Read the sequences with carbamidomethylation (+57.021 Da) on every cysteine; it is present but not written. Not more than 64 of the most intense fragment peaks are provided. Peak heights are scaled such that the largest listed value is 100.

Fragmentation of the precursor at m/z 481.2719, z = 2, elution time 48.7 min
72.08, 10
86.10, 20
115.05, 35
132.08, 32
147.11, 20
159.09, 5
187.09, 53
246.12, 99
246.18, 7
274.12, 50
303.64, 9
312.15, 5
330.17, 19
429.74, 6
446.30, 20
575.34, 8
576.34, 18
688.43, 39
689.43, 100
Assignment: SWLESLVK
Chance of being right: 99%
Modified residues: none; Formula: C45H72N10O13; Calculated mass: 960.5280 Da; Precursor mass error: +1.3 ppm; Intensity explained: 54%; Bonds covered: 5 of 7; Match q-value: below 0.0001; Protein match: Ferritin-like domain-containing protein (RAM_05635, A0A9R0NS51); Protein positions: 76-83
Peak annotations: 72.08 = immonium V; 86.10 = immonium L/I; 147.11 = y1; 159.09 = immonium W; 246.12 = a2; 246.18 = y2; 274.12 = b2; 312.15 = int. LES-H2O; 330.17 = int. LES; 446.30 = y4; 575.34 = y5; 688.43 = y6

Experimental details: Sample from Amycolatopsis mediterranei S699. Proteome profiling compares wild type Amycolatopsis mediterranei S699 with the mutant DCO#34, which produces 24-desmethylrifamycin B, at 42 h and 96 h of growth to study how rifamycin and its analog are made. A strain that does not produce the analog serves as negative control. Digested with trypsin. The experiment used Q Exactive as its mass spectrometer.